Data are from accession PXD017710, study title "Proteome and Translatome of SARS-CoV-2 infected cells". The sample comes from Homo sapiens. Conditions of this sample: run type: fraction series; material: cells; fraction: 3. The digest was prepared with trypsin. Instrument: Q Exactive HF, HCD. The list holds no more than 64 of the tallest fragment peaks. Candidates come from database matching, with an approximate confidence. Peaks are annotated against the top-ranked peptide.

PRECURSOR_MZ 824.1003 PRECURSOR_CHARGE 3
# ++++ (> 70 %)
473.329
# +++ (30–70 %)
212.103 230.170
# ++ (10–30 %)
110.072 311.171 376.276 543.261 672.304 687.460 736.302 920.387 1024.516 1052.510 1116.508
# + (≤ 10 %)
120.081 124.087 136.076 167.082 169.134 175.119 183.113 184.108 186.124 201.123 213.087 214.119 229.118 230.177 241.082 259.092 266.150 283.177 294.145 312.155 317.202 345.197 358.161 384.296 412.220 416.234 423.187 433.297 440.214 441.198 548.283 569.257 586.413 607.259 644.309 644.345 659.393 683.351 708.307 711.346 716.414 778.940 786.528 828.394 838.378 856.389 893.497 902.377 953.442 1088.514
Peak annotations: 473.329 -> y2; 230.170 -> whole tag; 376.276 -> y1; 311.171 -> internal VPN; 1116.508 -> b8; 736.302 -> b4; 543.261 -> b3-CH4SO; 672.304 -> b4-CH4SO; 687.460 -> y4; 1052.510 -> b8-CH4SO; 920.387 -> b6; 607.259 -> b3; 440.214 -> internal PNVE; 856.389 -> b6-CH4SO; 902.377 -> b6-H2O; 586.413 -> y3; 1088.514 -> a8; 569.257 -> internal PNVEE; 345.197 -> b1; 786.528 -> y5; 317.202 -> a1; 708.307 -> a4; 953.442 -> b7-CH4SO; 358.161 -> internal VEE
Peptide: (tmt)-DM(ox)DEPSPVPNVEEVTLPK(tmt)
Estimated confidence: 99%
Other contenders: none found
Modifications: a TMT 6/10/11-plex tag on the N-terminus, oxidation on M2 and a TMT 6/10/11-plex tag on K18; Elemental formula: C102[13C]8H178N22[15N]2O37S; Precursor error: +3.1 ppm; Intensity explained: 62%; Backbone bonds with an ion: 10 of 17; Protein: SWI/SNF complex subunit SMARCC2 (SMARCC2, Q8TAQ2); Residues: 342-359; Taxon: Homo sapiens; Residues the ladder does not order: M2-D3, P5-S6, P7-V8, P9-E13